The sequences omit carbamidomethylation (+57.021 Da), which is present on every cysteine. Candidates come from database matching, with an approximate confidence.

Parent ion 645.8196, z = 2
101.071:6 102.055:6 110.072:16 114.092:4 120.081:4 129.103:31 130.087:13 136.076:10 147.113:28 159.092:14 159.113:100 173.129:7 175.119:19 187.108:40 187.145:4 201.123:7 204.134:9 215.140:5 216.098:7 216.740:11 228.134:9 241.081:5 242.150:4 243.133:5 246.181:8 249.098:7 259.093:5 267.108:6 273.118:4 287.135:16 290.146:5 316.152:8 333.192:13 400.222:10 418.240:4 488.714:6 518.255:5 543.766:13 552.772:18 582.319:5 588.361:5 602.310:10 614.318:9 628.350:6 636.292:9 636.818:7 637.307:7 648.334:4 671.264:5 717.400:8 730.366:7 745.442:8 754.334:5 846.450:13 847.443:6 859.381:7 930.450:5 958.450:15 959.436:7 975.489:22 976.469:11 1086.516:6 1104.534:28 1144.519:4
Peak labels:
102.06: E immonium
129.10: y1-18
130.09: y1-17
147.11: y1
159.09: W immonium
159.11: a2
187.11: b2
241.08: internal EE-18
259.09: internal EE
316.15: b3
333.19: y2
543.77: y8-18^2
552.77: y8^2
588.36: y4
602.31: y9^2
636.82: precursor-18^2
637.31: precursor-17^2
717.40: y5
846.45: y6
859.38: b7
930.45: a8
958.45: b8
975.49: y7
1086.52: y8-18
1104.53: y8
1144.52: b9
Candidate peptides:
#1 SVEEEERVWK [0.99]
Theoretical neutral mass: 1289.6252 Da; Error: -0.4 ppm; Share of listed intensity explained: 61%; Protein: Ribosome-binding protein 1 (Rrbp1, Q99PL5); Order not shown by the fragments: none

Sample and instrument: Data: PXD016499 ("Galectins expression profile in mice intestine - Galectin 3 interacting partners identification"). Organism: Mus musculus. The sample: strain: C57BL/6; material: jejunum enterocytes. Proteolysis was carried out with trypsin. Dissociation method: HCD.